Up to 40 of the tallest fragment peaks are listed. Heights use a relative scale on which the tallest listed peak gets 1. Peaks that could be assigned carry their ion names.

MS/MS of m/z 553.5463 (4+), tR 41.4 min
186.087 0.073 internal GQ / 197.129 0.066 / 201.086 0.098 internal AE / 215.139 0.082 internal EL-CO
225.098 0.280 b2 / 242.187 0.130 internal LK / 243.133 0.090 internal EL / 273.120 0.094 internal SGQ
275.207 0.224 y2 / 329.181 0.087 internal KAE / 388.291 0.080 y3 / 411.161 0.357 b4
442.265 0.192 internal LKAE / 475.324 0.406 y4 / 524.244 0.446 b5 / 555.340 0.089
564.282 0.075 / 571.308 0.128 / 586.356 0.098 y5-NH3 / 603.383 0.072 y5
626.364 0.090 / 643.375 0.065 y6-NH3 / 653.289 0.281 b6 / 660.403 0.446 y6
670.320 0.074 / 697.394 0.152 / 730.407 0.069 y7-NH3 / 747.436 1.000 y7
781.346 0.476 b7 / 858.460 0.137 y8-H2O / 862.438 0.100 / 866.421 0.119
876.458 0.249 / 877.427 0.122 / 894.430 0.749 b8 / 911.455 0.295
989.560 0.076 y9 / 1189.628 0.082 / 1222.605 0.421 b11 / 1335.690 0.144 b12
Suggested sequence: HSGELEQLKAELESGQSLKK
Estimated confidence: 99%
Could also be: n/a
Formula: C94H159N27O34 | Precursor mass error: +0.8 ppm | Backbone bonds with an ion: 14 of 19 | Organism: Sordaria macrospora | Measured neutral mass: 2210.156 Da

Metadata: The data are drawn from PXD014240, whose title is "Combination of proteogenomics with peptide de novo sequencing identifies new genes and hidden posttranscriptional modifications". The sample comes from Sordaria macrospora. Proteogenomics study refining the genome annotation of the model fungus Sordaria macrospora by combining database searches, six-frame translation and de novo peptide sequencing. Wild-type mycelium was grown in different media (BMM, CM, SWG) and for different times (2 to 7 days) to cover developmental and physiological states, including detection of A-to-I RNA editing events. Sample details: strain: R19027 (wild type); genotype: wild type; genome: PRJNA391581; material: mycelium; time: 7 days; medium: BMM liquid medium; method: trypsin digestion, pH 8. Peptides were produced with trypsin as the protease.